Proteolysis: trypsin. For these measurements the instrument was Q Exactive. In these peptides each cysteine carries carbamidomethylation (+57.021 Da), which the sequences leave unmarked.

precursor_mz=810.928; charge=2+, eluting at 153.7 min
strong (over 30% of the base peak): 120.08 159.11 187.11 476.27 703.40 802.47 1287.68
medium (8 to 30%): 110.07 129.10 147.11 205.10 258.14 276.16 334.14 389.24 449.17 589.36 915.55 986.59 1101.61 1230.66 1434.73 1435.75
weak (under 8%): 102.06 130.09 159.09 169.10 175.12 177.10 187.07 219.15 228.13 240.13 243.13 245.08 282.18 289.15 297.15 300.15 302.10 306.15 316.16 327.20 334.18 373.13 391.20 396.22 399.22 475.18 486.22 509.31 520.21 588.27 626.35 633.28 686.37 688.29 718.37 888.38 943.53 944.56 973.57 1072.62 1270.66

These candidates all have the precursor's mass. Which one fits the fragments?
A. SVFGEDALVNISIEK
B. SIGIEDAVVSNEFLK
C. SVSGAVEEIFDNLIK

Choice A (SVFGEDALVNISIEK).

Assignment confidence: very likely
Next best: SVFGEDALVNLSIEK (long shot)
What each peak is (best match):
- 120.08: F immonium
- 159.11: a(2)
- 187.11: b(2)
- 802.47: y(7)
- 703.40: y(6)
- 476.27: y(4)
- 1287.68: y(12)
- 915.55: y(8)
- 1101.61: y(10)
- 986.59: y(9)
- 449.17: internal-FGED
- 205.10: internal-FG
- 334.14: internal-FGE
- 589.36: y(5)
- 276.16: y(2)
- 129.10: y(1)-H2O
- 147.11: y(1)
- 1434.73: y(13)
- 258.14: y(2)-H2O
- 389.24: y(3)
- 1230.66: y(11)
- 373.13: internal-GEDA
- 334.18: b(3)
- 187.07: internal-GE
- 327.20: internal-LVN
- 302.10: internal-GED
- 169.10: b(2)-H2O
- 102.06: E immonium
- 245.08: internal-ED
- 316.16: b(3)-H2O
- 688.29: b(7)-H2O
- 130.09: y(1)-NH3
- 686.37: y(6)-NH3
- 177.10: internal-FG-CO
- 399.22: internal-DALV
- 300.15: internal-DAL
- 1270.66: y(12)-NH3
- 228.13: internal-NI
- 391.20: b(4)
- 243.13: internal-IE